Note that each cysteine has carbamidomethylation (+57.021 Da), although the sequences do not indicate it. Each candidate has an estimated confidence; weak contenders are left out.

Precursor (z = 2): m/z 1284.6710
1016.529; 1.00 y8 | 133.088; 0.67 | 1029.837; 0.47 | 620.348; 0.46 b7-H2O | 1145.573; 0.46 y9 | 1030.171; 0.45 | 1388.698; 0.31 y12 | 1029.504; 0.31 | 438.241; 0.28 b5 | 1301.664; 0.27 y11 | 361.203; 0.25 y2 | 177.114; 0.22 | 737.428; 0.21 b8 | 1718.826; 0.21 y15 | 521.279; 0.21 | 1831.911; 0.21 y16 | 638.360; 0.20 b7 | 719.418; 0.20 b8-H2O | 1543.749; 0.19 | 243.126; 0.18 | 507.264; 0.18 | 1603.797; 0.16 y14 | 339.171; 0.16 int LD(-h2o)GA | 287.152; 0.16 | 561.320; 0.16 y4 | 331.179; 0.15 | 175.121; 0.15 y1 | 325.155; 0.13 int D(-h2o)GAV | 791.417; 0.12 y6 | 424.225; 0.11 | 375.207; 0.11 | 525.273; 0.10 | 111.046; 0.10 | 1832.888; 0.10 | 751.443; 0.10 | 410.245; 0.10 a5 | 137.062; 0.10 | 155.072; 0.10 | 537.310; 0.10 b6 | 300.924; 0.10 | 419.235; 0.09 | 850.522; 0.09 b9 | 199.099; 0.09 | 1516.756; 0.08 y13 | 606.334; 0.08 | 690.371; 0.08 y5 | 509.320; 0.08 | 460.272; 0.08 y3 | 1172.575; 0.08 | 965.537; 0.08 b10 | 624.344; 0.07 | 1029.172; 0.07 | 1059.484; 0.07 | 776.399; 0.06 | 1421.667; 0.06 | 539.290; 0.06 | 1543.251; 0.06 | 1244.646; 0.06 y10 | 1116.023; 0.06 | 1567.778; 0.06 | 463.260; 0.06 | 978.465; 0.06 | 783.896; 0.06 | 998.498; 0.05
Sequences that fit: {"VLD(-h2o)GAVTVLDSQSGVEPQTETVWR": "80%"}

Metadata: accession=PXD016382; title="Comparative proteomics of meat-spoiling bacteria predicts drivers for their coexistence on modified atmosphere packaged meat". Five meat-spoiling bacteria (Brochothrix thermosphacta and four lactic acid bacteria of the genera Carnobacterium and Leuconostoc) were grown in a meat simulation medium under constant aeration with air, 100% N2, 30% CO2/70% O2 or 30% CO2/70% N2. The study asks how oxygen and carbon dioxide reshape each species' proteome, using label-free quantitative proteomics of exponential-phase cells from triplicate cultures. Sample details: material: bacterial cells; medium: meat simulation medium; time: exponential growth phase. For digestion, trypsin was used. Note that the data were acquired on Q Exactive HF-X with HCD fragmentation.